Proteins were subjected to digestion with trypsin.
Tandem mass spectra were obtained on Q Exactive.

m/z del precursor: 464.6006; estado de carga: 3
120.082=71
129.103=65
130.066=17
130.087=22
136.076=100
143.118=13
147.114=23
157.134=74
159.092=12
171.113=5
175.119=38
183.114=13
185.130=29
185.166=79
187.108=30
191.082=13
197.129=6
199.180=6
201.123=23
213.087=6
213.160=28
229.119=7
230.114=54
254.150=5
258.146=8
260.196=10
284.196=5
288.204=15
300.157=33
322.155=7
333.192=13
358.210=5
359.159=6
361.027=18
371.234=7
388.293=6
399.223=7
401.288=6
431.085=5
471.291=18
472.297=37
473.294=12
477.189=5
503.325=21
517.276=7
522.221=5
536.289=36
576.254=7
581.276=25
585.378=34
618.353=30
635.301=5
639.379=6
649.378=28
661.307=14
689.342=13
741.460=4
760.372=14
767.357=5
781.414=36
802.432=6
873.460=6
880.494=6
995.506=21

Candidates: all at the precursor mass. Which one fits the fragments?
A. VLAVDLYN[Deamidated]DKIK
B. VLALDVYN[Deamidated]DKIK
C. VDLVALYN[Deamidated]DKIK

B = VLALDVYN[Deamidated]DKIK.

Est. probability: 99%
Assignments: 129.103 (y1-H2O), 130.087 (y1-NH3), 136.076 (Imm-Y), 147.114 (y1), 185.166 (a2), 213.160 (b2), 260.196 (y2), 284.196 (b3), 300.157 (int ALD), 359.159 (int N[Deamidated]DK), 388.293 (y3), 399.223 (int ALDV), 503.325 (y4), 522.221 (int YN[Deamidated]DK), 618.353 (y5), 781.414 (y6), 880.494 (y7), 995.506 (y8)